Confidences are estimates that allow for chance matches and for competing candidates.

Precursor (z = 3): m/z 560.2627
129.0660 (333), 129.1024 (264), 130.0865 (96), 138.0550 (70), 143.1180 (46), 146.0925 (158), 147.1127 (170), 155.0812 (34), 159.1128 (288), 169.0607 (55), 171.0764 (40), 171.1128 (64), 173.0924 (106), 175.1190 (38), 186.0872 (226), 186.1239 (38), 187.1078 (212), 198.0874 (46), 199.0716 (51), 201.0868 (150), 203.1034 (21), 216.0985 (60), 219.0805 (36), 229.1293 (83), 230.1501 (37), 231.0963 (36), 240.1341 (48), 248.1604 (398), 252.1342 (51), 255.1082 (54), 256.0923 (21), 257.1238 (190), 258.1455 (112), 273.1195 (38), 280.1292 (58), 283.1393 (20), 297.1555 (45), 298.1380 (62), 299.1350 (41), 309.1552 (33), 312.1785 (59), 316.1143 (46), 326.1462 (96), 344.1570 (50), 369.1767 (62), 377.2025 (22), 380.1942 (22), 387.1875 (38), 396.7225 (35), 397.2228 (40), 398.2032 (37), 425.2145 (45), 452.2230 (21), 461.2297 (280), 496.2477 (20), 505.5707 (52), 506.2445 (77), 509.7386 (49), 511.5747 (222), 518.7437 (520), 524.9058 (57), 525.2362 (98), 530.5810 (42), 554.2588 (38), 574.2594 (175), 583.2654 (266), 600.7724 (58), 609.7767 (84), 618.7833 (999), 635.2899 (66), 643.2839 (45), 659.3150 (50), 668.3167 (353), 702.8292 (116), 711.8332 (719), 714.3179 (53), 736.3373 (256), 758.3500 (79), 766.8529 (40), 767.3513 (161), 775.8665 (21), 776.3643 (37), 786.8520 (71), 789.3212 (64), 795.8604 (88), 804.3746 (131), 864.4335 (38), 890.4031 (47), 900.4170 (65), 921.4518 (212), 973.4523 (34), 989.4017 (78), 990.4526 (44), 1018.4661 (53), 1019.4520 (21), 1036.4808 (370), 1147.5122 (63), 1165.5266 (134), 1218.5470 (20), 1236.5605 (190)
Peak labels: 129.0660 [b2], 129.1024 [y1-H2O], 130.0865 [y1-NH3], 143.1180 [internal-VA-CO], 147.1127 [y1], 159.1128 [internal-SV-CO], 171.1128 [internal-VA], 173.0924 [internal-AE-CO], 186.0872 [internal-GQ], 186.1239 [internal-GK], 187.1078 [internal-SV], 198.0874 [internal-QS-H2O], 201.0868 [internal-AE], 203.1034 [internal-TE-CO], 216.0985 [internal-QS], 229.1293 [a3], 230.1501 [y2-H2O], 231.0963 [internal-TE], 240.1341 [internal-SVA-H2O], 248.1604 [y2], 255.1082 [internal-GQS-H2O], 257.1238 [b3], 258.1455 [internal-SVA], 273.1195 [internal-GQS], 316.1143 [internal-AED], 326.1462 [b4-H2O], 344.1570 [b4], 377.2025 [y3], 387.1875 [internal-SVAE], 425.2145 [b5-H2O], 452.2230 [y8-H2O++], 461.2297 [y8++], 496.2477 [b6-H2O], 506.2445 [y4], 509.7386 [y9-H2O++], 518.7437 [y9++], 554.2588 [parent-H2O+++], 574.2594 [y10-H2O++], 583.2654 [y10++], 609.7767 [y11-H2O++], 618.7833 [y11++], 635.2899 [y5], 643.2839 [b13-NH3++], 659.3150 [y12-H2O++], 668.3167 [y12++], 702.8292 [y13-H2O++], 711.8332 [y13++], 736.3373 [y6], 767.3513 [y14-NH3++], 775.8665 [y14++], 776.3643 [y14++ iso1], 795.8604 [y15-NH3++], 804.3746 [y15++], 864.4335 [y7], 921.4518 [y8], 1018.4661 [y9-H2O], 1019.4520 [y9-NH3], 1036.4808 [y9], 1147.5122 [y10-H2O], 1165.5266 [y10], 1218.5470 [y11-H2O], 1236.5605 [y11]
Proposed sequence: AGQSVAEDGKTEEETK, secure
Modified residues: none
Chemical formula: C67H111N19O31
Explained intensity: 81%
Bond coverage: 15 of 15
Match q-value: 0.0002
From protein: Trigger factor (tig, A0ABX6EFC3)
Position in protein: 333-348
Measured neutral mass: 1677.766 Da

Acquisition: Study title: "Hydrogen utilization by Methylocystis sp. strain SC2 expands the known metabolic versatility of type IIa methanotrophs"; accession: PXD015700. The sample was obtained from Methylocystis hydrogenophila. Conditions of this sample: strain: SC2; material: cells. Proteins were digested with trypsin. Run on Q Exactive.